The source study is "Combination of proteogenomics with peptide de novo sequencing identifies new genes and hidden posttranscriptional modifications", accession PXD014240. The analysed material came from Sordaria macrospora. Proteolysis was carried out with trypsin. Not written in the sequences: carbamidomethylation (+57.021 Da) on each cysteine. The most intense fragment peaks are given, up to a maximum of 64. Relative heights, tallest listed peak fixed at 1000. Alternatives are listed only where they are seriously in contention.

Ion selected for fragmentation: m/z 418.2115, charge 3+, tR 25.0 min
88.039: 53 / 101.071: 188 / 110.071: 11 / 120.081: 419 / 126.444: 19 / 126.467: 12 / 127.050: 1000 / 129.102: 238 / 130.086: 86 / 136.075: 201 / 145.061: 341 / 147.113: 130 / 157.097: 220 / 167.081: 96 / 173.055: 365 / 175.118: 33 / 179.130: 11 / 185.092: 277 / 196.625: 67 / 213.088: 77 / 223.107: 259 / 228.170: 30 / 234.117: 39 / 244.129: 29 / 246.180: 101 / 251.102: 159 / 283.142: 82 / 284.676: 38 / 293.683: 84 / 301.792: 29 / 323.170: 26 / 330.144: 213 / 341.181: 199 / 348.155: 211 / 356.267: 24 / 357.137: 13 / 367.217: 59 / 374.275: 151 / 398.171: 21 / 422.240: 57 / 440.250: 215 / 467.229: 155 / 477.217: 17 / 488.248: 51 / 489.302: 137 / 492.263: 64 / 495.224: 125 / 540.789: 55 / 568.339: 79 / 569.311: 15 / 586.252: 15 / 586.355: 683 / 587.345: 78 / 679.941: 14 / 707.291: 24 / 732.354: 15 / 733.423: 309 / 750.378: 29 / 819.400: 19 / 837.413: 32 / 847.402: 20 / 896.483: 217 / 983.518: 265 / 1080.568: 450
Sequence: GDPSYFPDKVK (99%)
Modified residues: none; Matched intensity: 77%; Cleavages seen: 9 of 10; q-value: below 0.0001; Protein match: Rab GDP dissociation inhibitor (SMACR_01701, A0A8S9A132); Cleavage: one end was not made by the enzyme
Marked peaks: 88.04 -> D immonium, 120.08 -> F immonium, 129.10 -> y1-H2O+, 130.09 -> y1-NH3+, 136.08 -> Y immonium, 145.06 -> a2+, 147.11 -> y1+, 157.10 -> internal-PS-CO, 167.08 -> internal-PS-H2O, 173.06 -> b2+, 179.13 -> y3-NH3++, 185.09 -> internal-PS, 213.09 -> internal-DP, 223.11 -> internal-SY-CO, 228.17 -> y2-H2O+, 244.13 -> internal-DK, 246.18 -> y2+, 251.10 -> internal-SY, 284.68 -> y5-H2O++, 293.68 -> y5++, 330.14 -> internal-PSY-H2O, 341.18 -> internal-PDK, 348.16 -> internal-PSY, 356.27 -> y3-H2O+, 357.14 -> b4+, 367.22 -> y6++, 374.28 -> y3+, 398.17 -> internal-SYF, 440.25 -> internal-PDKV, 488.25 -> internal-FPDK, 489.30 -> y4+, 492.26 -> y8++, 495.22 -> b9-H2O++, 540.79 -> y9++, 568.34 -> y5-H2O+, 586.36 -> y5+, 733.42 -> y6+, 896.48 -> y7+, 983.52 -> y8+, 1080.57 -> y9+